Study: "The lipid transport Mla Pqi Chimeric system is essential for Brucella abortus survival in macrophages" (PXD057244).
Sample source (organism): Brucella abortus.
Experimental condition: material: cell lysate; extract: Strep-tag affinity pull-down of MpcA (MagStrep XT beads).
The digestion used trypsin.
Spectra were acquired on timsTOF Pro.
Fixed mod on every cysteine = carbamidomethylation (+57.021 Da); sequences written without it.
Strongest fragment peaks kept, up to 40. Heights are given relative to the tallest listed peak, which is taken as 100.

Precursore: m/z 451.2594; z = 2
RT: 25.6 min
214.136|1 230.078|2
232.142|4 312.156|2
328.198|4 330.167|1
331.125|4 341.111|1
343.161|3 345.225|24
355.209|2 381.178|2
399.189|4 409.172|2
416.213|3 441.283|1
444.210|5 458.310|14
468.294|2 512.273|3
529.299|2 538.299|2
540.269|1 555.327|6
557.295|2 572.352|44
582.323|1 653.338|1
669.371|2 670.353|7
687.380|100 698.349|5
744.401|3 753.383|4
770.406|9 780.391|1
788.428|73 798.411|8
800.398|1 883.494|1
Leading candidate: LTDNILGR, 99%
Calculated monoisotopic mass: 900.5029 Da
Bonds covered: 6 of 7
Taxon: Brucella abortus
Precursor neutral mass: 900.504 Da
Ions assigned: internal DN = 230.078, y2 = 232.142, b3-H2O = 312.156, y3-NH3 = 328.198, b3 = 330.167, internal TDN = 331.125, internal DNI = 343.161, y3 = 345.225, a4 = 416.213, y4-NH3 = 441.283, b4 = 444.210, y4 = 458.310, a5 = 529.299, b5-NH3 = 540.269, y5-NH3 = 555.327, b5 = 557.295, y5 = 572.352, y6-H2O = 669.371, y6-NH3 = 670.353, y6 = 687.380, y7 = 788.428